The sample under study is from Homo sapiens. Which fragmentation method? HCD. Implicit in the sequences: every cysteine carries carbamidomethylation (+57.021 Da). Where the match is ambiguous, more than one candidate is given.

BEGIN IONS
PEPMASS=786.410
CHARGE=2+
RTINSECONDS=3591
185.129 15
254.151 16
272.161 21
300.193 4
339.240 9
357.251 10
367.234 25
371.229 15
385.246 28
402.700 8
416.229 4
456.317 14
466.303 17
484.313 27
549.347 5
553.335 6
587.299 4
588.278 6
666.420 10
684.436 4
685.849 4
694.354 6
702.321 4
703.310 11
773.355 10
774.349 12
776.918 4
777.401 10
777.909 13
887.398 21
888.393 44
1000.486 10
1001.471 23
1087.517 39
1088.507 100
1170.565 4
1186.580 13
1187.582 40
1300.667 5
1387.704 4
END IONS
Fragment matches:
mz,ion
1088.507,y10
888.393,y8
1187.582,y11
385.246,b4
484.313,b5
367.234,b4-H2O
1001.471,y9
272.161,b3
466.303,b5-H2O
254.151,b3-H2O
185.129,b2
371.229,int ASLV
777.909,parent-NH3++
774.349,y7
703.310,y6
357.251,a4
666.420,b7-H2O
777.401,parent-H2O++
588.278,y5
553.335,b6-H2O
694.354,y13++
1300.667,y12
685.849,y13-NH3++
300.193,int SLV
1387.704,y13
1170.565,y11-NH3
416.229,y3
684.436,b7
Candidate: LASLVSINADN[Deamidated]GHLF [high]
PTMs: deamidation on N11
Molecular formula: C70H110N18O23